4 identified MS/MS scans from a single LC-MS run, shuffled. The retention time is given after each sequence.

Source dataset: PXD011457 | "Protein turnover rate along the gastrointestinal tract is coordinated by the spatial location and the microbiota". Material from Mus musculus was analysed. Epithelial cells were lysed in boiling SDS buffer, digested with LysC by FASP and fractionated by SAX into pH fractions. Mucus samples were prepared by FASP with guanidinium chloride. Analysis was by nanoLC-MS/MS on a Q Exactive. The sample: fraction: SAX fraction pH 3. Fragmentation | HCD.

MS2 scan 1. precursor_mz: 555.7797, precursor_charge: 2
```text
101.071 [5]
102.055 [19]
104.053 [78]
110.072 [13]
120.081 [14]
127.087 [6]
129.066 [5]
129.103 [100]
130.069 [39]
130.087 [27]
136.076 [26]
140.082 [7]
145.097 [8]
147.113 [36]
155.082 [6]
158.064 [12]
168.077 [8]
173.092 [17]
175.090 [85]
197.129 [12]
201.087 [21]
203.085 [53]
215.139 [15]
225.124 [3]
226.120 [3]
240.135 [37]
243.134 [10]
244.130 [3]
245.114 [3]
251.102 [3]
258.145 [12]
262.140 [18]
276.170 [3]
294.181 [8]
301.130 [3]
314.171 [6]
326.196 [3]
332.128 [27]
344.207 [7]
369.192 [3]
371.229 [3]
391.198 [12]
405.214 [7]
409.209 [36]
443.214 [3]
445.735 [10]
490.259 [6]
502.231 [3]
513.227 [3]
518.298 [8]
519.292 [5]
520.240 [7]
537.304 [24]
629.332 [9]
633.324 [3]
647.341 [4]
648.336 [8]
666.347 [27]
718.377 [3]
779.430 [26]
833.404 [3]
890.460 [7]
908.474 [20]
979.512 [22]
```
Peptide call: MAEIEKFDK
Estimated confidence: 99%
Ions assigned:
```text
101.071 [5] [?]
102.055 [19] [immonium E]
104.053 [78] [immonium M]
110.072 [13] [?]
120.081 [14] [immonium F]
127.087 [6] [?]
129.066 [5] [?]
129.103 [100] [y1-H2O]
130.069 [39] [?]
130.087 [27] [y1-NH3]
136.076 [26] [?]
140.082 [7] [?]
145.097 [8] [?]
147.113 [36] [y1]
155.082 [6] [?]
158.064 [12] [?]
168.077 [8] [?]
173.092 [17] [int. AE-CO]
175.090 [85] [a2]
197.129 [12] [?]
201.087 [21] [int. AE]
203.085 [53] [b2]
215.139 [15] [int. EI-CO]
225.124 [3] [int. EI-H2O]
226.120 [3] [?]
240.135 [37] [int. EK-H2O]
243.134 [10] [int. EI]
244.130 [3] [y2-H2O]
245.114 [3] [y2-NH3]
251.102 [3] [?]
258.145 [12] [int. EK]
262.140 [18] [y2]
276.170 [3] [int. KF]
294.181 [8] [?]
301.130 [3] [?]
314.171 [6] [int. AEI]
326.196 [3] [?]
332.128 [27] [b3]
344.207 [7] [?]
369.192 [3] [?]
371.229 [3] [int. IEK]
391.198 [12] [y3-H2O]
405.214 [7] [int. EKF]
409.209 [36] [y3]
443.214 [3] [int. AEIE]
445.735 [10] [y7-H2O(2+)]
490.259 [6] [y8(2+)]
502.231 [3] [?]
513.227 [3] [?]
518.298 [8] [int. IEKF]
519.292 [5] [y4-H2O]
520.240 [7] [int. EKFD]
537.304 [24] [y4]
629.332 [9] [?]
633.324 [3] [?]
647.341 [4] [?]
648.336 [8] [y5-H2O]
666.347 [27] [y5]
718.377 [3] [?]
779.430 [26] [y6]
833.404 [3] [?]
890.460 [7] [y7-H2O]
908.474 [20] [y7]
979.512 [22] [y8]
```
Elution time: 20.7 minutes

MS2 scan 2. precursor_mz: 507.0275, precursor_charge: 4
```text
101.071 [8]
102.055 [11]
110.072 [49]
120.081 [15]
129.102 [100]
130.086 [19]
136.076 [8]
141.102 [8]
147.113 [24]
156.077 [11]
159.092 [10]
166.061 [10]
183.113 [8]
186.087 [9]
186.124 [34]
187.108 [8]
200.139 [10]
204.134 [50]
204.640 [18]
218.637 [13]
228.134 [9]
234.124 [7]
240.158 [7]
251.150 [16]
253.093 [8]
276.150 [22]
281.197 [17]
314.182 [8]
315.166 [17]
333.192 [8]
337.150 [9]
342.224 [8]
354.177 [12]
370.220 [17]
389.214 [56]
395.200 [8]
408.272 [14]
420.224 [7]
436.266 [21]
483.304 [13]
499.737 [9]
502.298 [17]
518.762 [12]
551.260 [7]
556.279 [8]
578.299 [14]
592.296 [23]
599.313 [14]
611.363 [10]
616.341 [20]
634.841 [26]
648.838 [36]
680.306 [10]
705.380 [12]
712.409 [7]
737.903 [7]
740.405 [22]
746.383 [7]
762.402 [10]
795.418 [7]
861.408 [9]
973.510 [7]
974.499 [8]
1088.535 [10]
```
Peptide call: GKIHN(deam)DVDRFLINLGQGK
Estimated confidence: 98%
Ions assigned:
```text
101.071 [8] [immonium Q]
102.055 [11] [?]
110.072 [49] [immonium H]
120.081 [15] [immonium F]
129.102 [100] [y1-H2O]
130.086 [19] [y1-NH3]
136.076 [8] [?]
141.102 [8] [b3-H2O(2+)]
147.113 [24] [y1]
156.077 [11] [?]
159.092 [10] [?]
166.061 [10] [?]
183.113 [8] [?]
186.087 [9] [int. GQ]
186.124 [34] [b2]
187.108 [8] [y2-NH3]
200.139 [10] [int. IN-CO]
204.134 [50] [y2]
204.640 [18] [?]
218.637 [13] [b4(2+)]
228.134 [9] [int. IN]
234.124 [7] [?]
240.158 [7] [?]
251.150 [16] [int. IH]
253.093 [8] [int. HN(deam)]
276.150 [22] [b5(2+)]
281.197 [17] [b3-H2O]
314.182 [8] [y3-H2O]
315.166 [17] [y3-NH3]
333.192 [8] [?]
337.150 [9] [?]
342.224 [8] [?]
354.177 [12] [?]
370.220 [17] [?]
389.214 [56] [y4]
395.200 [8] [b10(3+)]
408.272 [14] [a4]
420.224 [7] [?]
436.266 [21] [b4]
483.304 [13] [?]
499.737 [9] [?]
502.298 [17] [y5]
518.762 [12] [b9(2+)]
551.260 [7] [?]
556.279 [8] [?]
578.299 [14] [?]
592.296 [23] [b10(2+)]
599.313 [14] [y6-NH3]
611.363 [10] [?]
616.341 [20] [y6]
634.841 [26] [?]
648.838 [36] [b11(2+)]
680.306 [10] [?]
705.380 [12] [b12(2+)]
712.409 [7] [?]
737.903 [7] [y13(2+)]
740.405 [22] [?]
746.383 [7] [?]
762.402 [10] [b13(2+)]
795.418 [7] [y14(2+)]
861.408 [9] [?]
973.510 [7] [?]
974.499 [8] [?]
1088.535 [10] [?]
```
Elution time: 65.7 minutes

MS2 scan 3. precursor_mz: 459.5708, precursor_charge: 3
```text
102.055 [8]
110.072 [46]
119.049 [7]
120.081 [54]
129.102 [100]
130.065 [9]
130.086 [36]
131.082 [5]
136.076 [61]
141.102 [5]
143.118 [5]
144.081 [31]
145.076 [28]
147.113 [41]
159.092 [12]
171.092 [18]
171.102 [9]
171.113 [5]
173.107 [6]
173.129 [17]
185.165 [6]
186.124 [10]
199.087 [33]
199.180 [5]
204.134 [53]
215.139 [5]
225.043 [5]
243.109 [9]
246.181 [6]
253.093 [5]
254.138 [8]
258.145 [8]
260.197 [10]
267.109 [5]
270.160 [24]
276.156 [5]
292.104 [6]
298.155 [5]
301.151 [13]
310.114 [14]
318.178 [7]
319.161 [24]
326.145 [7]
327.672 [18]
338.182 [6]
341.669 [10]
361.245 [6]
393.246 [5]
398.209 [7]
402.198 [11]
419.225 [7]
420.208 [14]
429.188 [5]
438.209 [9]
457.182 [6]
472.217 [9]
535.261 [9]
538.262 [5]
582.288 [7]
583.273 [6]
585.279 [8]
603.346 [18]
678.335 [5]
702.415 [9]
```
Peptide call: PKGDHFLYTNGK
Estimated confidence: 98%
Ions assigned:
```text
102.055 [8] [?]
110.072 [46] [immonium H]
119.049 [7] [?]
120.081 [54] [immonium F]
129.102 [100] [y1-H2O]
130.065 [9] [?]
130.086 [36] [y1-NH3]
131.082 [5] [?]
136.076 [61] [immonium Y]
141.102 [5] [?]
143.118 [5] [?]
144.081 [31] [?]
145.076 [28] [?]
147.113 [41] [y1]
159.092 [12] [?]
171.092 [18] [?]
171.102 [9] [?]
171.113 [5] [?]
173.107 [6] [?]
173.129 [17] [?]
185.165 [6] [?]
186.124 [10] [y2-H2O]
199.087 [33] [?]
199.180 [5] [?]
204.134 [53] [y2]
215.139 [5] [?]
225.043 [5] [?]
243.109 [9] [?]
246.181 [6] [?]
253.093 [5] [?]
254.138 [8] [?]
258.145 [8] [?]
260.197 [10] [?]
267.109 [5] [?]
270.160 [24] [?]
276.156 [5] [?]
292.104 [6] [?]
298.155 [5] [?]
301.151 [13] [y3-NH3]
310.114 [14] [int. GDH]
318.178 [7] [y3]
319.161 [24] [?]
326.145 [7] [?]
327.672 [18] [?]
338.182 [6] [?]
341.669 [10] [b6(2+)]
361.245 [6] [?]
393.246 [5] [?]
398.209 [7] [?]
402.198 [11] [y4-NH3]
419.225 [7] [y4]
420.208 [14] [?]
429.188 [5] [?]
438.209 [9] [int. KGDH]
457.182 [6] [int. GDHF]
472.217 [9] [?]
535.261 [9] [b5]
538.262 [5] [?]
582.288 [7] [y5]
583.273 [6] [?]
585.279 [8] [?]
603.346 [18] [?]
678.335 [5] [?]
702.415 [9] [?]
```
Elution time: 17.9 minutes

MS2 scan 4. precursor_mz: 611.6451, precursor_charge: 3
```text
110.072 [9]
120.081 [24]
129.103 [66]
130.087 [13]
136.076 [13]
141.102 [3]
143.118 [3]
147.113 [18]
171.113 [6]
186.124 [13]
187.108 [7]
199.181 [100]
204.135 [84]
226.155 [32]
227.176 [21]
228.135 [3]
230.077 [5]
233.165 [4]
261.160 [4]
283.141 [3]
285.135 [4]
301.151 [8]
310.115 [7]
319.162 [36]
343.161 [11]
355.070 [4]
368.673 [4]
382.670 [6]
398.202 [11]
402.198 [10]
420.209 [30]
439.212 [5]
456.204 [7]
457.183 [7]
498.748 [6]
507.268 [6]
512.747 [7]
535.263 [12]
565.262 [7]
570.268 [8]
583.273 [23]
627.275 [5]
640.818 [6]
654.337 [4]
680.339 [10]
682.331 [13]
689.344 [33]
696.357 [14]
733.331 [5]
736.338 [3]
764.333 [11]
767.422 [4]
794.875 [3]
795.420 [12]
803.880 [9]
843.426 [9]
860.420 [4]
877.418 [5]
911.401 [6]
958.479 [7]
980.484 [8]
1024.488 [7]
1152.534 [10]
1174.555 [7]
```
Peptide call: ILGGDPKGDHFLYTN(deam)GK
Estimated confidence: 99%
Ions assigned:
```text
110.072 [9] [immonium H]
120.081 [24] [immonium F]
129.103 [66] [y1-H2O]
130.087 [13] [y1-NH3]
136.076 [13] [immonium Y]
141.102 [3] [?]
143.118 [3] [int. LG-CO]
147.113 [18] [y1]
171.113 [6] [int. LG]
186.124 [13] [y2-H2O]
187.108 [7] [y2-NH3]
199.181 [100] [a2]
204.135 [84] [y2]
226.155 [32] [int. PK]
227.176 [21] [b2]
228.135 [3] [int. LGG]
230.077 [5] [int. GGD]
233.165 [4] [int. FL-CO]
261.160 [4] [int. FL]
283.141 [3] [?]
285.135 [4] [int. HF]
301.151 [8] [y3-H2O]
310.115 [7] [int. GDH]
319.162 [36] [y3]
343.161 [11] [int. LGGD]
355.070 [4] [?]
368.673 [4] [?]
382.670 [6] [?]
398.202 [11] [int. GDPK]
402.198 [10] [y4-H2O]
420.209 [30] [y4]
439.212 [5] [?]
456.204 [7] [?]
457.183 [7] [int. GDHF]
498.748 [6] [?]
507.268 [6] [?]
512.747 [7] [?]
535.263 [12] [int. PKGDH]
565.262 [7] [y5-H2O]
570.268 [8] [?]
583.273 [23] [y5]
627.275 [5] [?]
640.818 [6] [y11(2+)]
654.337 [4] [?]
680.339 [10] [y12-H2O(2+)]
682.331 [13] [int. PKGDHF]
689.344 [33] [y12(2+)]
696.357 [14] [y6]
733.331 [5] [?]
736.338 [3] [?]
764.333 [11] [?]
767.422 [4] [?]
794.875 [3] [y15-H2O(2+)]
795.420 [12] [?]
803.880 [9] [y15(2+)]
843.426 [9] [y7]
860.420 [4] [y16(2+)]
877.418 [5] [?]
911.401 [6] [?]
958.479 [7] [?]
980.484 [8] [y8]
1024.488 [7] [?]
1152.534 [10] [y10]
1174.555 [7] [?]
```
Elution time: 36.7 minutes